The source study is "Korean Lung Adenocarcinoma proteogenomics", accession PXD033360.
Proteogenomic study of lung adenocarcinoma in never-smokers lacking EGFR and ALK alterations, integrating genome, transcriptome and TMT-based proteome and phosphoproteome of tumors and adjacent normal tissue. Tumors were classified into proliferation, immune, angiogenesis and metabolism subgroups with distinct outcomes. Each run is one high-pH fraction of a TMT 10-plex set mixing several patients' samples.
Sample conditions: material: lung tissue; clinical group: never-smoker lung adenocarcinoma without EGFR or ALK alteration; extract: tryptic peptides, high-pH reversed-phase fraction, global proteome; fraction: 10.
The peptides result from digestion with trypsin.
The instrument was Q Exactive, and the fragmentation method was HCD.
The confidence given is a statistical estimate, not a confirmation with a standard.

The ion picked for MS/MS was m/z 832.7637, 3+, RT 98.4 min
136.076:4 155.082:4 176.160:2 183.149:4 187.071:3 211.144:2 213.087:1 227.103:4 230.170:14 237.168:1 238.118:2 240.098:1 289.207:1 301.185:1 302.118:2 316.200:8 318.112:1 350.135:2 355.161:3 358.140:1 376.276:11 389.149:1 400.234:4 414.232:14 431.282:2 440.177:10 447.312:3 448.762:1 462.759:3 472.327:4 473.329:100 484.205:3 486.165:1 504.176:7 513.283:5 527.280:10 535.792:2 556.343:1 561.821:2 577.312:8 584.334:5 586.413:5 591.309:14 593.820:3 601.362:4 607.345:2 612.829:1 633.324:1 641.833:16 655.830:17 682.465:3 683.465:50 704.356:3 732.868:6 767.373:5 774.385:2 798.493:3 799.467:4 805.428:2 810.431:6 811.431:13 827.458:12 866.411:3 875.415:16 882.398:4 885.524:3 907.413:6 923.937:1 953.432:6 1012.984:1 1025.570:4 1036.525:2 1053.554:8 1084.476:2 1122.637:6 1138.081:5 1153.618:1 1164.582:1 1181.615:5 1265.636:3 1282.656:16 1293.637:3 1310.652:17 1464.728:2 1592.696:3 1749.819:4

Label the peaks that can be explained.
y1: 376.276
y2: 473.329
y2^2+: 237.168
y3: 586.413
y4: 683.465
y5: 798.493
y6: 885.524
y9^2+: 593.820
b3: 601.362
b3^2+: 301.185
b5: 827.458
b5^2+: 414.232
b6^2+: 462.759
b7: 1053.554
b7^2+: 527.280
b8: 1181.615
b8^2+: 591.309
b9: 1310.652
b9^2+: 655.830
b10^2+: 704.356
b11: 1464.728
b11^2+: 732.868
b14^2+: 907.413
y9-64: 1122.637
y9-64^2+: 561.821
b3-17: 584.334
b5-17: 810.431
b7-17: 1036.525
b8-17: 1164.582
b9-17: 1293.637
b14-64: 1749.819
a1: 289.207
a5: 799.467
a8: 1153.618
a9: 1282.656
parent-64^3+: 811.431
internal PG: 155.082
internal PL-28: 183.149
internal PL: 211.144
internal DP: 213.087
internal PE: 227.103
internal PGM(+15.99): 302.118
internal QPE: 355.161
internal PGM(+15.99)S: 389.149
internal EPEQ: 484.205
internal PGM(+15.99)SD: 504.176
intact tag: 230.170

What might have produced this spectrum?
(+229.16)-SRQPEPEQEPGM(+15.99)SDPLPK(+229.16)
ID confidence: 99%
Alternative assignments: none